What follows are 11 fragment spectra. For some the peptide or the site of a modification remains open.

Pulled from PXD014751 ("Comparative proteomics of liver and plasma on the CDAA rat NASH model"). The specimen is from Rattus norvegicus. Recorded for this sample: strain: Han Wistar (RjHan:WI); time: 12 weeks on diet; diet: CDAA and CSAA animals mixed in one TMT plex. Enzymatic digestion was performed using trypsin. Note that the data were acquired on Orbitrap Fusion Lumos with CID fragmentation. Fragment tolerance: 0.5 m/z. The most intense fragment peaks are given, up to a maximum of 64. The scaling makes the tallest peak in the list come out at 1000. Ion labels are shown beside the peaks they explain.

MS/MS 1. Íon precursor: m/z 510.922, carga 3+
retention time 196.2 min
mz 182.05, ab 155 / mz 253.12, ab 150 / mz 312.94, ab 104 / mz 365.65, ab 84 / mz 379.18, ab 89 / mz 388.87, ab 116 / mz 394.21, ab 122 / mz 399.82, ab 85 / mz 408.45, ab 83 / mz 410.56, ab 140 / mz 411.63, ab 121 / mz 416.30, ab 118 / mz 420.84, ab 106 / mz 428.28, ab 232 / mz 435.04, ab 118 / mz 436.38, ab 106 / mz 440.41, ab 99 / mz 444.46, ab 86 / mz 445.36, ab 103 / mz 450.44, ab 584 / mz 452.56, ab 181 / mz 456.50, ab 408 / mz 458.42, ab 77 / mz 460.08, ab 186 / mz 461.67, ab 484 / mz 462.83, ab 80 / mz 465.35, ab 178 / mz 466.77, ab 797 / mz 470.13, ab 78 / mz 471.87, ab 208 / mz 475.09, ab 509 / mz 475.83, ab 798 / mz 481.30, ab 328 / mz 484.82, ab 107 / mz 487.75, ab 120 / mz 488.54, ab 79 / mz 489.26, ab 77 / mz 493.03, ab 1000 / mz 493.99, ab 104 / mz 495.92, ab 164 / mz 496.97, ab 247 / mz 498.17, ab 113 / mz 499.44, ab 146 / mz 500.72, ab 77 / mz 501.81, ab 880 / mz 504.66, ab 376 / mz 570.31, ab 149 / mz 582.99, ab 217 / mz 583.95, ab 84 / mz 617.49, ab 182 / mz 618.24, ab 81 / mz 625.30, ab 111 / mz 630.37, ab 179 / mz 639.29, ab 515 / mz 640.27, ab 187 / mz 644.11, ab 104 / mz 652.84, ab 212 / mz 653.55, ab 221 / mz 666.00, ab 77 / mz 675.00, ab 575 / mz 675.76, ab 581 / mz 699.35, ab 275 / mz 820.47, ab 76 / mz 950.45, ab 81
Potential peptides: unknown
Neutral mass: 1529.744 Da

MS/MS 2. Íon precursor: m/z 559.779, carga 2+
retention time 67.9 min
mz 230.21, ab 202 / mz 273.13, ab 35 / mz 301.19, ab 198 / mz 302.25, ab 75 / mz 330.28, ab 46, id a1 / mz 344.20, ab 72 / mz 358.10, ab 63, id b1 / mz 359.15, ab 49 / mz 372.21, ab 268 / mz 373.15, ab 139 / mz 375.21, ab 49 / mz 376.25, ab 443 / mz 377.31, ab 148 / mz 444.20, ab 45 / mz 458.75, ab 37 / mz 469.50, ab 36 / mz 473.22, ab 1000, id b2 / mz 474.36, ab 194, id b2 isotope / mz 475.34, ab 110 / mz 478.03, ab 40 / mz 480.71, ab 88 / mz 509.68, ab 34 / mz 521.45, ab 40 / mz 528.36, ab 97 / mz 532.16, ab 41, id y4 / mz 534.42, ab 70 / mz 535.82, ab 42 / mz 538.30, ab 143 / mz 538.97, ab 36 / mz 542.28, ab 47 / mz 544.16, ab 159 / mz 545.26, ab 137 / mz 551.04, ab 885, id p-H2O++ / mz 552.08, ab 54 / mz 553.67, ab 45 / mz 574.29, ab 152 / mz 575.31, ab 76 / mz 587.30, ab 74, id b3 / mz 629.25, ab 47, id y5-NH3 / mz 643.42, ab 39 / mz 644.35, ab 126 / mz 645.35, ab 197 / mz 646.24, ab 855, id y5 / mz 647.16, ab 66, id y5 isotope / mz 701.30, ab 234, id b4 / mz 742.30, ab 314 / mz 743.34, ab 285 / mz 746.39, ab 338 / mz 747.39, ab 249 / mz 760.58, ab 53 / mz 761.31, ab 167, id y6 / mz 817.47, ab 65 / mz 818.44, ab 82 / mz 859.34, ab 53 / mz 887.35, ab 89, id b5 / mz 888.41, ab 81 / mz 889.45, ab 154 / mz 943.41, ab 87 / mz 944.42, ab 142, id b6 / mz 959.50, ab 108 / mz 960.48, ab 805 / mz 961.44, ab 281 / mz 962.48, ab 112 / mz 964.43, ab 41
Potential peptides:
* (+229.16)-QDNNWGR (prob. 0.85)
Chemical formula: C44[13C]4H72N15[15N]O15
Bond coverage: 6 of 6
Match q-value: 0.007
Neutral mass: 1117.543 Da

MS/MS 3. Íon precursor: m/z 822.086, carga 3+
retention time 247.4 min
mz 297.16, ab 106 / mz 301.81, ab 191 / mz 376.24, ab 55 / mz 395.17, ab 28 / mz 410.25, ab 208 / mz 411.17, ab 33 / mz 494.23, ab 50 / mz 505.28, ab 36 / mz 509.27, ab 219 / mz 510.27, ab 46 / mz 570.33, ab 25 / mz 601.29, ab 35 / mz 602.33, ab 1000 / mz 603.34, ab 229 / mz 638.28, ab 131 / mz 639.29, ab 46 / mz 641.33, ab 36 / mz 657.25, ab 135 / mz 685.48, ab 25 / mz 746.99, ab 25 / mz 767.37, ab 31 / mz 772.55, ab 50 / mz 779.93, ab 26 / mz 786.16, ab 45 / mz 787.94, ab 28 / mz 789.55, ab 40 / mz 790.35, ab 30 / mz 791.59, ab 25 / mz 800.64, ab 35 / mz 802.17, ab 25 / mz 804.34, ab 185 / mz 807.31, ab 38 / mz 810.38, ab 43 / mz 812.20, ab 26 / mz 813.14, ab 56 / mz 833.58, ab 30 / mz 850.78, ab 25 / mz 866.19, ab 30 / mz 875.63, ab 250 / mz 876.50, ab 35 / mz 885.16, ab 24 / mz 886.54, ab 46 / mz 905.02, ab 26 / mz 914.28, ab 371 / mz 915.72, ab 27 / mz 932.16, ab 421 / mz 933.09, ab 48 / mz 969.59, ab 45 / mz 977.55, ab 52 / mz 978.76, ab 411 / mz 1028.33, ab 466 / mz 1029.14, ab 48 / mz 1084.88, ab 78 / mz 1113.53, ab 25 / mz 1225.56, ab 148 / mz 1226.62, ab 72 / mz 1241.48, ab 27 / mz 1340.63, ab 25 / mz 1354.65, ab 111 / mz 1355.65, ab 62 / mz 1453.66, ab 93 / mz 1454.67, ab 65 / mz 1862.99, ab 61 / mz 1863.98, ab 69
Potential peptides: unidentified
Neutral mass: 2463.236 Da

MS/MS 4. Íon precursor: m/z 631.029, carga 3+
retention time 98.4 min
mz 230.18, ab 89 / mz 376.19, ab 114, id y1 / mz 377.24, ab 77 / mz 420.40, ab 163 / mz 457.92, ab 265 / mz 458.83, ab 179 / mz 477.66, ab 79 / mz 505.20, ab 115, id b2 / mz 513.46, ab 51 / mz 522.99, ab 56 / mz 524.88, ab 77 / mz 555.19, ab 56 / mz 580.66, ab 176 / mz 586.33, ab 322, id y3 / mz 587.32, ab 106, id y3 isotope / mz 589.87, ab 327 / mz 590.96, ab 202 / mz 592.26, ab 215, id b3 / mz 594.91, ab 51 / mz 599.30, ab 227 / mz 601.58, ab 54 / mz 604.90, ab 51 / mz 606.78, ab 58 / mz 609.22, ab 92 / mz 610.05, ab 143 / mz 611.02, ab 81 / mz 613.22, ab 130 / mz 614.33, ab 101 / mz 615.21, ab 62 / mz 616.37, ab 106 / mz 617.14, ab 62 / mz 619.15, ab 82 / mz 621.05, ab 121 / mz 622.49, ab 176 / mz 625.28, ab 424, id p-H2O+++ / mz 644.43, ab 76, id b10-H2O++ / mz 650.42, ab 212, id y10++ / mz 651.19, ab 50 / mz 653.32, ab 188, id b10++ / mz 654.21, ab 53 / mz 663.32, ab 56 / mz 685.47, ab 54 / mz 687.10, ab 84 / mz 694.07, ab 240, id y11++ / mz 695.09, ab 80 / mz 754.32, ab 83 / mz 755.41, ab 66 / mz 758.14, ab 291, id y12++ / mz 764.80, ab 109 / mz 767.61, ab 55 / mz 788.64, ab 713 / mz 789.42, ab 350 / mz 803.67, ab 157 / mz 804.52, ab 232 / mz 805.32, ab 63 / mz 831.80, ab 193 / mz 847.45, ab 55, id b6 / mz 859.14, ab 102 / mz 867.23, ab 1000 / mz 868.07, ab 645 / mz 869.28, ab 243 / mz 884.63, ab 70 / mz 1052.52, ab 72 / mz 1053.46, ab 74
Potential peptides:
* (+229.16)-FQSPGTQSSRPIK(+229.16) (prob. 0.75)
Neutral mass: 1890.065 Da

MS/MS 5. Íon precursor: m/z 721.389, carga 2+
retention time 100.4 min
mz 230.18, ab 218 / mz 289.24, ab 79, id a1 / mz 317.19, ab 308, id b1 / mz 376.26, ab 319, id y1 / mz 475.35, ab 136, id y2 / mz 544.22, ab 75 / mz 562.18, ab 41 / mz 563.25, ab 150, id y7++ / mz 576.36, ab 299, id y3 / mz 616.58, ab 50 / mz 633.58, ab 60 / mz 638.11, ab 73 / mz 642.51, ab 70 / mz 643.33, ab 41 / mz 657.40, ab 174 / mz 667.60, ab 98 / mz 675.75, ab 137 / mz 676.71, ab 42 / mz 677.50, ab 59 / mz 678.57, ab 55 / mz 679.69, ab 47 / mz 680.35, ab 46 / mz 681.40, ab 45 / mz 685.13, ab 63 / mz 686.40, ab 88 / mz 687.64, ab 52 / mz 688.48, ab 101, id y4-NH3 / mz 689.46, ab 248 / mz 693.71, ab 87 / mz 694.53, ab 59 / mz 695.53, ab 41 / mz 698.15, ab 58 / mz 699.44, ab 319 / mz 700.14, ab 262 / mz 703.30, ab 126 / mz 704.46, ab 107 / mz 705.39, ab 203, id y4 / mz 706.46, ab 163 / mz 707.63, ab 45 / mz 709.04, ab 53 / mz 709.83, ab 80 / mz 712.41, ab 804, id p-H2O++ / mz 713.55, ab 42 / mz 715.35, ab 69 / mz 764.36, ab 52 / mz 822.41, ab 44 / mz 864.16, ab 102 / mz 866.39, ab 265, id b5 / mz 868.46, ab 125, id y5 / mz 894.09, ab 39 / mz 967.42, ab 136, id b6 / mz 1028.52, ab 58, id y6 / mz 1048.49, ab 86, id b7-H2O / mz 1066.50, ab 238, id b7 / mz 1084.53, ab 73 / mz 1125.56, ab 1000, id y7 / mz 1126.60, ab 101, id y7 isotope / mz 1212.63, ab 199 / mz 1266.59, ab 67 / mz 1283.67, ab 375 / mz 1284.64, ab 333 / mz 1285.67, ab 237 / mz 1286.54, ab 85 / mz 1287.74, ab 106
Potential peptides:
* (+229.16)-SPC(+57.02)YETVK(+229.16) (prob. 0.98)
Chemical formula: C58[13C]8H106N12[15N]2O19S
Bond coverage: 7 of 7
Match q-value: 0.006
Organism: Rattus norvegicus
Neutral mass: 1440.763 Da

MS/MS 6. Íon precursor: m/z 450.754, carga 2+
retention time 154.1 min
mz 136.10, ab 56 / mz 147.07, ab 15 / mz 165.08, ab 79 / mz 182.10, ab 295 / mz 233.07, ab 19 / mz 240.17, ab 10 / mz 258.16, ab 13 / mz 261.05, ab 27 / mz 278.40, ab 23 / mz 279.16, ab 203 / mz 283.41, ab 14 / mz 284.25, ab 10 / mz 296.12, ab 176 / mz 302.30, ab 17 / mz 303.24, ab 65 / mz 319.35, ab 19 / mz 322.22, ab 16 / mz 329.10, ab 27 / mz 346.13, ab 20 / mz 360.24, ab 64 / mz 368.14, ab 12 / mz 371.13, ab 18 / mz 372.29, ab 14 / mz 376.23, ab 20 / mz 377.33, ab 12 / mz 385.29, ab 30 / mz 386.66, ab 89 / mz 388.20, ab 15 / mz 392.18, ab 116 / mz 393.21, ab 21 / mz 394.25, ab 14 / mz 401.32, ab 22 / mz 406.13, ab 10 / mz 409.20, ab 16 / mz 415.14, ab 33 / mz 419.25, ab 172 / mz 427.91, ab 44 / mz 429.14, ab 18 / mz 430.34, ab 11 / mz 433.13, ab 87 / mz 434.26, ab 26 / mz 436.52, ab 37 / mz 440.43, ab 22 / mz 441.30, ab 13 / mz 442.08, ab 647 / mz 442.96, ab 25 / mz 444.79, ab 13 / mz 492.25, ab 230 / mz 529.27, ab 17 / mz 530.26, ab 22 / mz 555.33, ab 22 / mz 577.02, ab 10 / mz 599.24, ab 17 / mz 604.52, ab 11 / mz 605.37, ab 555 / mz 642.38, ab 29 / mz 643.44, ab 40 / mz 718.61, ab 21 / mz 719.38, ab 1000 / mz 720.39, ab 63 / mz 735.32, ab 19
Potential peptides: no confident match
Neutral mass: 899.493 Da

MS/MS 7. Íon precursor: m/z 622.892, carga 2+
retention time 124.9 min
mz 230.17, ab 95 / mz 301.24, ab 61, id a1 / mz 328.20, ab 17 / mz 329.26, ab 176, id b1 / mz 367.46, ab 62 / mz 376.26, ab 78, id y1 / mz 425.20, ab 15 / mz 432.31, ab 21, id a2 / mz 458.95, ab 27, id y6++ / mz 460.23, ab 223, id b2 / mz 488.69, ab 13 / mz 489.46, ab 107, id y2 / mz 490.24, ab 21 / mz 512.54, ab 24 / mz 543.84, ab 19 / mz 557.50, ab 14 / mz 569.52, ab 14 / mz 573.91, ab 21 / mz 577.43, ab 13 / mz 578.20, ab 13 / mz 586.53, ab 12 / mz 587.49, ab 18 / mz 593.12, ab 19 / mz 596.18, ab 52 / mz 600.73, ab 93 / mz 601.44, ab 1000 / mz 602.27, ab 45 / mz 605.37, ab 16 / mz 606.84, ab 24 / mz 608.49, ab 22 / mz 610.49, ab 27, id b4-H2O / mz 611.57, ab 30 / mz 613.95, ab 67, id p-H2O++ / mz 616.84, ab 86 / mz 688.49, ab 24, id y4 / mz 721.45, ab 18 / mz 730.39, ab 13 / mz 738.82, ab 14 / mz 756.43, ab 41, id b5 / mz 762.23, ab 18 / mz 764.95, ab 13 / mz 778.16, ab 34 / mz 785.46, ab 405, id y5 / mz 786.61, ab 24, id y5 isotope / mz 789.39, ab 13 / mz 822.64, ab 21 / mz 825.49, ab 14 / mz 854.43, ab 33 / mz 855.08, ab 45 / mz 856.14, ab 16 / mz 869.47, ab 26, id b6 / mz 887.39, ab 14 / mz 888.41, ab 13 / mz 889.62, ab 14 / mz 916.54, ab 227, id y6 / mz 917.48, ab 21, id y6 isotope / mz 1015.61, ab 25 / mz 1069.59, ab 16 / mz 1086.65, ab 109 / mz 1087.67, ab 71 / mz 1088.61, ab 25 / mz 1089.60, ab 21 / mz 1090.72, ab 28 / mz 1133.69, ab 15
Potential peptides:
* (+229.16)-VMPAQLK(+229.16) (prob. 0.50)
Neutral mass: 1243.769 Da

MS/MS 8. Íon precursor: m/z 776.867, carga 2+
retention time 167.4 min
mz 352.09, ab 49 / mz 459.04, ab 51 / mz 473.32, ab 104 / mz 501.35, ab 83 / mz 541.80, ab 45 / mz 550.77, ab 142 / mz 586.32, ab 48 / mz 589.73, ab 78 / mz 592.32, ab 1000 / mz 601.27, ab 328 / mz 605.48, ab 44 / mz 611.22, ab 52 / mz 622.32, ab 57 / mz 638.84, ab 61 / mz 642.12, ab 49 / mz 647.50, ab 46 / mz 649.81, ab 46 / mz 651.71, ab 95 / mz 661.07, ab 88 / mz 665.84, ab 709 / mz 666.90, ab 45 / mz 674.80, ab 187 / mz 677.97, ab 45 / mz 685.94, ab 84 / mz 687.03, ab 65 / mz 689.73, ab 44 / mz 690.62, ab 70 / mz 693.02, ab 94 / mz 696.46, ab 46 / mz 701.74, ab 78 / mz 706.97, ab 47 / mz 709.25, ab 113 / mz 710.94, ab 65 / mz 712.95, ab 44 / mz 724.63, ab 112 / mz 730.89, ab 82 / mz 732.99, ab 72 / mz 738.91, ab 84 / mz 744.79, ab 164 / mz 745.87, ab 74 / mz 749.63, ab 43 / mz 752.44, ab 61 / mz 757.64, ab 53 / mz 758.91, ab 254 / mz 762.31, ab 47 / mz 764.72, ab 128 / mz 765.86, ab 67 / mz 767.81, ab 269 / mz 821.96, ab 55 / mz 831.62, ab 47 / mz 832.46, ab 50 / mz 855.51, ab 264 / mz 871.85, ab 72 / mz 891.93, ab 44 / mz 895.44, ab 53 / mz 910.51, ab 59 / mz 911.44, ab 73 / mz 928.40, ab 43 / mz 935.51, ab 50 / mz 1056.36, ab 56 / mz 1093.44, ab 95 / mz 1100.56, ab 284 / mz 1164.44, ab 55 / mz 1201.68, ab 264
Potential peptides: none found
Neutral mass: 1551.719 Da

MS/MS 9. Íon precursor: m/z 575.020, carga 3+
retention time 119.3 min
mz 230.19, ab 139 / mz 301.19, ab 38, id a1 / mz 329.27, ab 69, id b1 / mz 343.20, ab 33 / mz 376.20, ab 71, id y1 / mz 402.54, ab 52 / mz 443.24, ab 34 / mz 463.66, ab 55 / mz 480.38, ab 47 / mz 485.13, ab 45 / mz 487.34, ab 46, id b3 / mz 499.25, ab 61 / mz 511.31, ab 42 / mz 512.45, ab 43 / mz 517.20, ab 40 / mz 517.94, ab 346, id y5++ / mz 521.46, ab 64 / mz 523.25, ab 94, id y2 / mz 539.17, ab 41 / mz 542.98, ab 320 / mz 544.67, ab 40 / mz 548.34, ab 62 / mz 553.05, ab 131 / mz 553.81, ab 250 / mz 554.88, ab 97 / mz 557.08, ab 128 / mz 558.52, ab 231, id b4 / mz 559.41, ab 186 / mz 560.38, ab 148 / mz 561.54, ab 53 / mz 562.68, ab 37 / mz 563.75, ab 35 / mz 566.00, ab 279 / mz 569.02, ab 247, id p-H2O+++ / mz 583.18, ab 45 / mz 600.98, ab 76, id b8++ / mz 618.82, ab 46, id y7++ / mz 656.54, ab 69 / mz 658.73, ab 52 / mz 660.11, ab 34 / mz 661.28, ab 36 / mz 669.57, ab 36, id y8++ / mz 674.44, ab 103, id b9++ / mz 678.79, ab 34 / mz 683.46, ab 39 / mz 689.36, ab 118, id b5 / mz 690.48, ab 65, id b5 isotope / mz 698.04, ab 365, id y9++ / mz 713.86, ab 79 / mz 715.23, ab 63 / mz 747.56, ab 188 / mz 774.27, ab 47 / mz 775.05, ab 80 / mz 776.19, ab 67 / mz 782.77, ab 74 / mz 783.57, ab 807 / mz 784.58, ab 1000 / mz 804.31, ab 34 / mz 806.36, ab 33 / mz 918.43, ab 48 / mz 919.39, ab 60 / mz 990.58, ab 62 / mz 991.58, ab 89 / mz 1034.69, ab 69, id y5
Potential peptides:
* (+229.16)-VGTAMPGK(+229.16)FK(+229.16) (prob. 0.90)
Chemical formula: C71[13C]12H138N15[15N]3O18S
Bond coverage: 7 of 9
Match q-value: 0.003
Organism: Rattus norvegicus
Neutral mass: 1722.038 Da

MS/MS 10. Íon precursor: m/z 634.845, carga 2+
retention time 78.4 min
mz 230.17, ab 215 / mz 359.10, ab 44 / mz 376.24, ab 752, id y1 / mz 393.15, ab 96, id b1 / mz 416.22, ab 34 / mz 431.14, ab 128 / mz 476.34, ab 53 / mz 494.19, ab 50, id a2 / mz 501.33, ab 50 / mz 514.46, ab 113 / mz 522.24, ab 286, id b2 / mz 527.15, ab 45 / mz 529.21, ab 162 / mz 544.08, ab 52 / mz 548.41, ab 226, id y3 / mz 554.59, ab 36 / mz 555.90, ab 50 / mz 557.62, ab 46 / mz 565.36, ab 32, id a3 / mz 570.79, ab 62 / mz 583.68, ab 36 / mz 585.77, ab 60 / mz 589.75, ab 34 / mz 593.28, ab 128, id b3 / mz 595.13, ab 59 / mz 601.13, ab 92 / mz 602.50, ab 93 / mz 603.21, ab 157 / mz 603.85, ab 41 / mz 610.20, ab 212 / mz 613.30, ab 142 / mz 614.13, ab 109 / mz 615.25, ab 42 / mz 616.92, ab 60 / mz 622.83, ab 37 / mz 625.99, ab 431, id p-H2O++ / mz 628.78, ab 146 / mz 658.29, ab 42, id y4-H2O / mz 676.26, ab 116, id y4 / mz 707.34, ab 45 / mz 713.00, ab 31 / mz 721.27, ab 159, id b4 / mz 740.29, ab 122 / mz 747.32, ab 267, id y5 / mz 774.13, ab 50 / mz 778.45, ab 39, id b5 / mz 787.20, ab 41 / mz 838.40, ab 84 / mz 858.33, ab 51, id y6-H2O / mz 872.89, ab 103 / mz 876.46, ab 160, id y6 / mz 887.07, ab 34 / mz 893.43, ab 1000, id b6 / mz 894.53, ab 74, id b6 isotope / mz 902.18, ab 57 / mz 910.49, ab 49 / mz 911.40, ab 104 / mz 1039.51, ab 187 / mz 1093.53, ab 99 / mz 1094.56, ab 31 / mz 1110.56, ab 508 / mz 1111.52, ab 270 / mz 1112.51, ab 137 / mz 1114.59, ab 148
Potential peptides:
* (+229.16)-YEAQGDK(+229.16) (prob. 0.90)
Chemical formula: C50[13C]8H91N11[15N]2O18
Bond coverage: 6 of 6
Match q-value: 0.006
Organism: Rattus norvegicus
Neutral mass: 1267.675 Da

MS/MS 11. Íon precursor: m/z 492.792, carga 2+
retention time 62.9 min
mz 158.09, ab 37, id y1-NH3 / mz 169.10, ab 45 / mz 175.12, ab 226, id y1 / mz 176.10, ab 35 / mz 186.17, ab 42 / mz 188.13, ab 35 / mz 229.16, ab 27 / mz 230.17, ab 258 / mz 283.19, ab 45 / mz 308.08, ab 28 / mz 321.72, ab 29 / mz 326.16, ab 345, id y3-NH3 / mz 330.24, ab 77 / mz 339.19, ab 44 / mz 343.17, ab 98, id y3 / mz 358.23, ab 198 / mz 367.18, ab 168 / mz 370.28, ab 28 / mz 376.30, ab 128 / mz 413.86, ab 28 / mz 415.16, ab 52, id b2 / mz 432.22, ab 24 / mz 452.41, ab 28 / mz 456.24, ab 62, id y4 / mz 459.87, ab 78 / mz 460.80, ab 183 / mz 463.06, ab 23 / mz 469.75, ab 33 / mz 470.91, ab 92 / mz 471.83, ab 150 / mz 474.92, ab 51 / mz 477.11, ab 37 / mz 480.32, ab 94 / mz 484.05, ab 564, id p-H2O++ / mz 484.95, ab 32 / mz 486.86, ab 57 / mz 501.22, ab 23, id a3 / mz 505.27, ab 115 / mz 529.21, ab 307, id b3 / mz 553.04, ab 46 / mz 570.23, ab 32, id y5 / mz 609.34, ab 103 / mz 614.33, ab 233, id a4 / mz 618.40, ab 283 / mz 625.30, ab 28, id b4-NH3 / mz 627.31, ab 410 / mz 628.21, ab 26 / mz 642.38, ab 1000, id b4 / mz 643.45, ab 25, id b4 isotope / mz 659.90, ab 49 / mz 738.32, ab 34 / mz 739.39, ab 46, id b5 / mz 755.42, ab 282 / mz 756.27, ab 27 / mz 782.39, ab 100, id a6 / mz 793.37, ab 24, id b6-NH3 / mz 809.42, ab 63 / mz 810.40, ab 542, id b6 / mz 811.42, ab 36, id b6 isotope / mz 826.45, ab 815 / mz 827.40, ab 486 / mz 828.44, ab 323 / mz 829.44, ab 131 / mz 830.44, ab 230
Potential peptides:
* (+229.16)-NANLPAR (prob. 0.70)
Neutral mass: 983.569 Da